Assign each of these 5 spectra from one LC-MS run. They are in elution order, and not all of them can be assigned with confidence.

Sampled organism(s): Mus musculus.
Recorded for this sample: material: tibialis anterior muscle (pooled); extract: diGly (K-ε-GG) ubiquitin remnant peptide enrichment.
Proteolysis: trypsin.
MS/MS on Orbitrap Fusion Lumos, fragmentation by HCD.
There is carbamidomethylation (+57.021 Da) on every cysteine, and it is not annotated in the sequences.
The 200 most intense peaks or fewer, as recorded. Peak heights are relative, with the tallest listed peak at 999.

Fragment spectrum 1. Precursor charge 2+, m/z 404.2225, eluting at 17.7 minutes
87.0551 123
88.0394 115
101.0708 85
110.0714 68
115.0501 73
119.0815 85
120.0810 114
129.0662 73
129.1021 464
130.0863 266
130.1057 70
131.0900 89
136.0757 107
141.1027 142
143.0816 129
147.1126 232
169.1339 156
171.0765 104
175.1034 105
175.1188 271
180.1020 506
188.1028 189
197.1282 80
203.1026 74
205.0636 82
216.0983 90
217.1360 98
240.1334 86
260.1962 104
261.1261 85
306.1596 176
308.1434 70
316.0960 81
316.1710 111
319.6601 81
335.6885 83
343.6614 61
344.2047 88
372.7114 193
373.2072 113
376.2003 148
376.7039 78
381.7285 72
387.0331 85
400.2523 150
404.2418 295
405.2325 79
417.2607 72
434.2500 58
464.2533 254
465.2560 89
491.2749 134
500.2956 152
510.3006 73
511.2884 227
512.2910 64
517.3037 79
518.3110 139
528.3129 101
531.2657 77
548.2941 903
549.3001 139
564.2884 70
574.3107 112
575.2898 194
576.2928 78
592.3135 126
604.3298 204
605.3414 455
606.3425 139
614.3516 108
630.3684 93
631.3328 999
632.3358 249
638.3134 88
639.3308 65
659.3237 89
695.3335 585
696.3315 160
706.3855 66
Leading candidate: unidentified
Observed mass: 806.430 Da

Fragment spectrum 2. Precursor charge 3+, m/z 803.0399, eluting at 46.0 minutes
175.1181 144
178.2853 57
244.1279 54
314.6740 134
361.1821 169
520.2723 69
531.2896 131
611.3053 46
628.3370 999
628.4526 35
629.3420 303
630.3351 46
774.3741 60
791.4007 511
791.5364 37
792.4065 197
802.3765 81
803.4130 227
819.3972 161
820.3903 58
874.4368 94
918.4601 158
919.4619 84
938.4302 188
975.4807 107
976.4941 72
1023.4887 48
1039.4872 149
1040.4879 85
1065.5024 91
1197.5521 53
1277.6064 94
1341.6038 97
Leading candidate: unassigned
Observed mass: 2406.098 Da
Several fragments fit a peptide of similar m/z: KDLYANNVM[Oxidation]SGGTTM[Oxidation]YPGIADR (3+, m/z 802.71): 175.1181 [y1] | 244.1279 [b2] | 361.1821 [y3] | 531.2896 [y5] | 628.3370 [y6] | 791.4007 [y7] | 819.3972 [b7] | 1039.4872 [y9] | 1065.5024 [b9] | 1197.5521 [y11] | 1341.6038 [y13]

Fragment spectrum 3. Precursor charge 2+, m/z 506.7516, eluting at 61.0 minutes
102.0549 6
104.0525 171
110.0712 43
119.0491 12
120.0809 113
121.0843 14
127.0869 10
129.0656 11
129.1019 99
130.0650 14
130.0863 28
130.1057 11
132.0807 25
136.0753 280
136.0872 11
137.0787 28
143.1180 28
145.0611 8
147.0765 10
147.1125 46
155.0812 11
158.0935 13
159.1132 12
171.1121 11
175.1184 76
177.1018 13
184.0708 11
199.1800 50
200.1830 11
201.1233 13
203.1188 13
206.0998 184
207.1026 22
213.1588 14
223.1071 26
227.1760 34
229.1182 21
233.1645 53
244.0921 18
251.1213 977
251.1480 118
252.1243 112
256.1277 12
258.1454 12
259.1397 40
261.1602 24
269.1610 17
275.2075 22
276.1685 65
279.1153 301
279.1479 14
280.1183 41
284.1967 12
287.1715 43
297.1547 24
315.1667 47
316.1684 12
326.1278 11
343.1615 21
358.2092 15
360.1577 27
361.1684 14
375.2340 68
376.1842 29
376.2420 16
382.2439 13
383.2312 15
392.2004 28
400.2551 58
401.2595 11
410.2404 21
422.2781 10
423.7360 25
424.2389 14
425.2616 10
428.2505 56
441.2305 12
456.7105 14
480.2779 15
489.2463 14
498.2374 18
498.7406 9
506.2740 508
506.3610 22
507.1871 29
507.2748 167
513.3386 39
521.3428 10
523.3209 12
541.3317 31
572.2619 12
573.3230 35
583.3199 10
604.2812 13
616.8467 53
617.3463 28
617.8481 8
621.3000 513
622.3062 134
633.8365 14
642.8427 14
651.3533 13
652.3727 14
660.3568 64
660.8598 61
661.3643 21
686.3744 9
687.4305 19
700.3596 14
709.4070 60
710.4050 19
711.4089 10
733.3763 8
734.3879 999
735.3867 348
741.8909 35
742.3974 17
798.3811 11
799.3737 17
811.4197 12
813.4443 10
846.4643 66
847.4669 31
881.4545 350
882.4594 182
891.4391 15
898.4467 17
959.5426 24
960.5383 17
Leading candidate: none found
Observed mass: 1011.489 Da

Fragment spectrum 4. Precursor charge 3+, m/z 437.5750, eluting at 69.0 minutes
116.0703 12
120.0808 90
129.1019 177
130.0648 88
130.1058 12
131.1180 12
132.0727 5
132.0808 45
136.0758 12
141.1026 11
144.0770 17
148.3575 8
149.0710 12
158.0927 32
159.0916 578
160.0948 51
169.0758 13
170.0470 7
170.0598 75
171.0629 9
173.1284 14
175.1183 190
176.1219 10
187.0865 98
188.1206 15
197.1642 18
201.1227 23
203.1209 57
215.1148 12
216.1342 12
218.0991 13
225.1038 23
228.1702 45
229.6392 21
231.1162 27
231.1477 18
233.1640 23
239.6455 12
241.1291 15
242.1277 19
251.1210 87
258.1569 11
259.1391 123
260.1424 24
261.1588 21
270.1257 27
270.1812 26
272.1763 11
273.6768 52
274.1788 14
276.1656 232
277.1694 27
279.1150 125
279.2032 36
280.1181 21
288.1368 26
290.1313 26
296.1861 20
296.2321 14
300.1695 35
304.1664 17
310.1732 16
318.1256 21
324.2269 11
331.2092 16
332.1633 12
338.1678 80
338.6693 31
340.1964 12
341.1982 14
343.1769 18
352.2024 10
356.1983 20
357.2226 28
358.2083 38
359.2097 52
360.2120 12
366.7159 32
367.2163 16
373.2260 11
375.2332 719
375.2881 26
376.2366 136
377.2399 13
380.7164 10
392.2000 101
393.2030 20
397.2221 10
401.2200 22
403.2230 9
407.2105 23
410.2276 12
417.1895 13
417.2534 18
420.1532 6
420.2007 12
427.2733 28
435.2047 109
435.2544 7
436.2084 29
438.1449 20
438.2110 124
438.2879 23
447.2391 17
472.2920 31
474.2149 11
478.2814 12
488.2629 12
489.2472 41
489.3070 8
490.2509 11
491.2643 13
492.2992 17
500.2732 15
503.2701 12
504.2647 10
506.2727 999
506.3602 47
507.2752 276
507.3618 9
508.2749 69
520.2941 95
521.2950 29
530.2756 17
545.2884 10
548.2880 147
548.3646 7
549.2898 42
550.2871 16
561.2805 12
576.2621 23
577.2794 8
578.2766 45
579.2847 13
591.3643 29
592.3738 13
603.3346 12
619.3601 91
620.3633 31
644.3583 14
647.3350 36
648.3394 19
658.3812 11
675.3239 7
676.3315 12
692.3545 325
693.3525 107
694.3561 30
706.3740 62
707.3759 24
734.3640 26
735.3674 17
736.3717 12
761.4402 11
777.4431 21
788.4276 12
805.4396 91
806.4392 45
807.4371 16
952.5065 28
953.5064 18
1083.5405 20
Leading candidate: unidentified
Observed mass: 1309.703 Da

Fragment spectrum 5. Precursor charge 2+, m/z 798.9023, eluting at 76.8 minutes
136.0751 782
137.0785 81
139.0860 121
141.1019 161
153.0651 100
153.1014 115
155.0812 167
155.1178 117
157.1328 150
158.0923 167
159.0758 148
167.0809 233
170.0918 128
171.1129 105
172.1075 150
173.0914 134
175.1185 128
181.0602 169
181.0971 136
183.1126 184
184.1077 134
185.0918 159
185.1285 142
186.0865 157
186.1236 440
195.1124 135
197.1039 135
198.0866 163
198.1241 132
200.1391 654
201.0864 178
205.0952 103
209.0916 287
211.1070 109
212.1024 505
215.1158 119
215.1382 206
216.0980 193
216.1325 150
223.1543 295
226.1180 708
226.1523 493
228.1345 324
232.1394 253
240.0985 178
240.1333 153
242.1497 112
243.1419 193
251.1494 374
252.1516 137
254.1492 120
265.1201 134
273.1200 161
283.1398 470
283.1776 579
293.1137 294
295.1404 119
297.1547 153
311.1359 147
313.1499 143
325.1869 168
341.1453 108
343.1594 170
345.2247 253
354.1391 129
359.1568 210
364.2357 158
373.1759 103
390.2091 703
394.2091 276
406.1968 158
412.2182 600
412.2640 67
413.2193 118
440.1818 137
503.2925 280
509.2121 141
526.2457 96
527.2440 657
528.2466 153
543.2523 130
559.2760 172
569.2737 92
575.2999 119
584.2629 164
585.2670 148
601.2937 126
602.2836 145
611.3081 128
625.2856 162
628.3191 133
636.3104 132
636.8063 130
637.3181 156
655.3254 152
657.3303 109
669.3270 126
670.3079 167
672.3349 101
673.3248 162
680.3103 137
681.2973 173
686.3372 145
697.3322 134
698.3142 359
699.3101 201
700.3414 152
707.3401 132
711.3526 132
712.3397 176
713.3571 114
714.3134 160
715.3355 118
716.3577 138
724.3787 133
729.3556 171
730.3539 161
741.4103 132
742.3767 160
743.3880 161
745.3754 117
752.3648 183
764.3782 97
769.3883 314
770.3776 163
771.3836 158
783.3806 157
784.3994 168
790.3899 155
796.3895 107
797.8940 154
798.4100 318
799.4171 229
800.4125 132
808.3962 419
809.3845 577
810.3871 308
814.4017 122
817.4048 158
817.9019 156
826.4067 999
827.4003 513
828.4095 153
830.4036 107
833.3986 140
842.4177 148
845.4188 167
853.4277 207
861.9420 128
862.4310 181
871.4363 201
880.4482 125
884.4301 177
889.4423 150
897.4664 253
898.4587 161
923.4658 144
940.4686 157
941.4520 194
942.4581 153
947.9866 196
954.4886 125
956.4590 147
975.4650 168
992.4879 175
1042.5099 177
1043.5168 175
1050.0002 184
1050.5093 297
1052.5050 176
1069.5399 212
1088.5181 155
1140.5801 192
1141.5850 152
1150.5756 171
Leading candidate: no reliable match
Observed mass: 1595.790 Da